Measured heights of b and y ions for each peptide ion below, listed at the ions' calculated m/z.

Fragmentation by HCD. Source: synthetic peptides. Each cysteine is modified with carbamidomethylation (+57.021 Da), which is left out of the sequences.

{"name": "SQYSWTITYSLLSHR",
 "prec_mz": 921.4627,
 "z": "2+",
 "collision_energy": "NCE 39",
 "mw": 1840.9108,
 "Mz": [175.119, 216.098, 312.178, 379.161, 399.210, 466.193, 512.294, 625.378, 712.410, 875.473, 976.521, 1089.605, 1190.653, 1376.732, 1463.764, 1626.828],
 "abundance": [31.0, 100.0, 10.0, 15.0, 15.0, 5.0, 9.0, 9.0, 24.0, 28.0, 63.0, 41.0, 51.0, 16.0, 17.0, 3.0],
 "assignment": ["y1", "b2", "y2", "b3", "y3", "b4", "y4", "y5", "y6", "y7", "y8", "y9", "y10", "y11", "y12", "y13"]}

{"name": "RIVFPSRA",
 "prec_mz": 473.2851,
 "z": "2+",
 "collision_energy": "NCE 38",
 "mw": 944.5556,
 "Mz": [246.156, 270.192, 333.188, 369.261, 428.761, 430.241, 516.329, 577.309, 613.382, 676.378, 700.414, 789.462],
 "abundance": [3.0, 6.0, 3.0, 29.0, 18.0, 28.0, 100.0, 26.0, 2.0, 47.0, 27.0, 29.0],
 "assignment": ["y2", "b2", "y3", "b3", "b7^2+", "y4", "b4", "y5", "b5", "y6", "b6", "y7"]}

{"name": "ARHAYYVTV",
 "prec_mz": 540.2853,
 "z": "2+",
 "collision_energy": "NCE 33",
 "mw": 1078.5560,
 "Mz": [110.071, 118.086, 218.624, 219.134, 228.146, 300.156, 318.202, 365.204, 381.688, 431.222, 436.242, 481.746, 599.305, 762.368, 861.437, 962.484],
 "abundance": [2.0, 10.0, 2.0, 60.0, 4.0, 24.0, 2.0, 3.0, 37.0, 10.0, 17.0, 4.0, 65.0, 100.0, 47.0, 5.0],
 "assignment": ["immonium H", "y1", "b4^2+", "y2", "b2", "b5^2+", "y3", "b3", "b6^2+", "b7^2+", "b4", "b8^2+", "b5", "b6", "b7", "b8"]}

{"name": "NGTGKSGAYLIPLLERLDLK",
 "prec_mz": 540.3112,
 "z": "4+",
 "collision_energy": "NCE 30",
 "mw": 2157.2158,
 "Mz": [147.113, 260.197, 366.229, 418.698, 458.236, 475.241, 500.314, 545.268, 548.840, 605.382, 661.924, 673.326, 743.456, 773.452, 807.485, 836.390, 851.001, 886.536, 949.474, 999.620, 1096.672],
 "abundance": [5.0, 19.0, 8.0, 1.0, 2.0, 3.0, 3.0, 1.0, 100.0, 24.0, 11.0, 9.0, 6.0, 2.0, 1.0, 13.0, 4.0, 5.0, 16.0, 3.0, 8.0],
 "assignment": ["y1", "y2", "y9^3+", "b9^2+", "b5", "b10^2+", "y8^2+", "b6", "y9^2+", "y10^2+", "y11^2+", "b8", "y12^2+", "y6", "y14^2+", "b9", "y15^2+", "y7", "b10", "y8", "y9"]}

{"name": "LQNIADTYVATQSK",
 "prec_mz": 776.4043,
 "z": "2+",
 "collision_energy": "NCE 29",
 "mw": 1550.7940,
 "Mz": [147.113, 234.145, 242.150, 356.193, 362.203, 463.251, 469.277, 534.288, 540.314, 633.357, 796.420, 897.468, 1012.495, 1083.532, 1196.616, 1310.659],
 "abundance": [3.0, 8.0, 74.0, 66.0, 8.0, 21.0, 12.0, 31.0, 3.0, 16.0, 15.0, 21.0, 38.0, 100.0, 19.0, 52.0],
 "assignment": ["y1", "y2", "b2", "b3", "y3", "y4", "b4", "y5", "b5", "y6", "y7", "y8", "y9", "y10", "y11", "y12"]}

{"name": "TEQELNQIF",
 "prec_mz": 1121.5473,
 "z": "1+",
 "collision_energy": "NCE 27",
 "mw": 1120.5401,
 "Mz": [166.086, 231.098, 359.156, 407.229, 488.199, 521.272, 601.283, 715.326, 843.384, 956.468],
 "abundance": [5.0, 7.0, 23.0, 5.0, 64.0, 6.0, 49.0, 38.0, 100.0, 45.0],
 "assignment": ["y1", "b2", "b3", "y3", "b4", "y4", "b5", "b6", "b7", "b8"]}

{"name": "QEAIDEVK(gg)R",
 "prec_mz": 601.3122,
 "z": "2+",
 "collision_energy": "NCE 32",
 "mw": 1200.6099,
 "Mz": [175.119, 258.108, 329.146, 417.257, 437.243, 442.230, 516.325, 645.368, 760.395, 873.479, 944.516, 1073.559],
 "abundance": [12.0, 15.0, 14.0, 11.0, 3.0, 1.0, 17.0, 33.0, 100.0, 31.0, 54.0, 7.0],
 "assignment": ["y1", "b2", "b3", "y2", "y6^2+", "b4", "y3", "y4", "y5", "y6", "y7", "y8"]}

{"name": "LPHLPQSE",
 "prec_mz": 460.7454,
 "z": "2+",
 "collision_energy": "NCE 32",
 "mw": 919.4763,
 "Mz": [148.060, 211.144, 235.092, 343.703, 348.203, 460.204, 461.287, 558.340, 686.398, 773.430, 807.400],
 "abundance": [98.0, 9.0, 100.0, 5.0, 72.0, 25.0, 73.0, 15.0, 26.0, 5.0, 7.0],
 "assignment": ["y1", "b2", "y2", "b6^2+", "b3", "y4", "b4", "b5", "b6", "b7", "y7"]}

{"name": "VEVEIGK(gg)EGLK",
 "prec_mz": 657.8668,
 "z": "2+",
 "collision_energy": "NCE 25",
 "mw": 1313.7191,
 "Mz": [147.113, 229.118, 260.197, 317.218, 328.187, 429.756, 446.261, 457.229, 543.811, 570.313, 608.333, 688.399, 745.420, 858.504, 869.473, 987.547, 998.515, 1086.615, 1215.658],
 "abundance": [11.0, 92.0, 5.0, 9.0, 27.0, 4.0, 9.0, 33.0, 77.0, 15.0, 21.0, 10.0, 100.0, 58.0, 6.0, 66.0, 3.0, 67.0, 6.0],
 "assignment": ["y1", "b2", "y2", "y3", "b3", "y7^2+", "y4", "b4", "y9^2+", "b5", "y10^2+", "y5", "y6", "y7", "b7", "y8", "b8", "y9", "y10"]}

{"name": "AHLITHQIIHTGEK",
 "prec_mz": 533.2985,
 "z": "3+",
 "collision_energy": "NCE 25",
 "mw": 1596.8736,
 "Mz": [147.113, 209.103, 322.187, 401.222, 457.764, 463.259, 531.788, 571.283, 582.312, 582.835, 638.854, 673.378, 684.367, 695.396, 726.391, 797.452, 925.510],
 "abundance": [4.3, 39.1, 13.0, 26.1, 13.0, 4.3, 8.7, 8.7, 13.0, 4.3, 30.4, 4.3, 13.0, 100.0, 8.7, 13.0, 4.3],
 "assignment": ["y1", "b2", "b3", "b7^2+", "b8^2+", "y8^2+", "y9^2+", "y5", "y10^2+", "b10^2+", "y11^2+", "b6", "y6", "y12^2+", "b13^2+", "y7", "y8"]}

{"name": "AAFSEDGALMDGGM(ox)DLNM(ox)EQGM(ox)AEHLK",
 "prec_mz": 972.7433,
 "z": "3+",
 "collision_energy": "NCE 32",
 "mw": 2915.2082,
 "Mz": [143.081, 147.113, 260.197, 290.150, 377.182, 397.256, 526.298, 597.336, 621.251, 744.371, 749.310, 774.345, 801.392, 904.884, 929.451, 962.398, 1027.918, 1058.494, 1084.460, 1148.489, 1205.529, 1319.572, 1432.656, 1547.683],
 "abundance": [62.0, 42.0, 36.0, 79.0, 26.0, 80.0, 30.0, 47.0, 19.0, 21.0, 27.0, 12.0, 100.0, 32.0, 48.0, 22.0, 43.0, 50.0, 40.0, 17.0, 30.0, 51.0, 41.0, 22.0],
 "assignment": ["b2", "y1", "y2", "b3", "b4", "y3", "y4", "y5", "b6", "y6", "b8", "y13^2+", "y7", "y16^2+", "y8", "y17^2+", "y18^2+", "y9", "y19^2+", "y21^2+", "y10", "y11", "y12", "y13"]}

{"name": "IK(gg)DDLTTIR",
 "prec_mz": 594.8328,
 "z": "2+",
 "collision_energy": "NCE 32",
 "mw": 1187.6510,
 "Mz": [175.119, 288.203, 356.229, 389.251, 471.256, 490.298, 538.291, 586.283, 603.382, 699.367, 718.409, 833.436, 901.463, 1075.574],
 "abundance": [7.0, 2.0, 5.0, 7.0, 3.0, 12.0, 30.0, 3.0, 18.0, 1.0, 22.0, 100.0, 1.0, 26.0],
 "assignment": ["y1", "y2", "b2", "y3", "b3", "y4", "y8^2+", "b4", "y5", "b5", "y6", "y7", "b7", "y8"]}

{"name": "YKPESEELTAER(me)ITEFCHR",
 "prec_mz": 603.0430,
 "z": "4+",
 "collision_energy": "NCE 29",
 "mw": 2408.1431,
 "Mz": [175.119, 292.166, 312.178, 367.671, 432.193, 444.887, 472.209, 478.570, 516.265, 566.788, 619.277, 631.309, 666.828, 706.669, 717.351, 734.336, 773.893, 838.415, 863.378, 902.936, 946.452, 976.462, 1010.973],
 "abundance": [8.0, 25.0, 1.0, 2.0, 4.0, 2.0, 5.0, 12.0, 5.0, 5.0, 8.0, 13.0, 47.0, 93.0, 100.0, 5.0, 36.0, 20.0, 21.0, 6.0, 34.0, 4.0, 9.0],
 "assignment": ["y1", "b2", "y2", "b6^2+", "b7^2+", "y10^3+", "y3", "y11^3+", "y12^3+", "y8^2+", "y4", "y9^2+", "y10^2+", "y17^3+", "y11^2+", "b6", "y12^2+", "y13^2+", "b7", "y14^2+", "y15^2+", "b8", "y16^2+"]}

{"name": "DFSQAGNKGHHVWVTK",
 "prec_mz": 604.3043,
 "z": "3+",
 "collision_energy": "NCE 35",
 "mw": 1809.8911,
 "Mz": [147.113, 248.160, 263.103, 347.229, 385.221, 482.262, 533.308, 546.309, 590.268, 631.841, 632.377, 667.360, 731.389, 769.436, 774.905, 963.516],
 "abundance": [100.0, 59.0, 50.0, 20.0, 10.0, 21.0, 45.0, 25.0, 8.0, 27.0, 26.0, 59.0, 13.0, 15.0, 44.0, 22.0],
 "assignment": ["y1", "y2", "b2", "y3", "y6^2+", "y8^2+", "y4", "y9^2+", "b11^2+", "y11^2+", "y5", "y12^2+", "y13^2+", "y6", "y14^2+", "y8"]}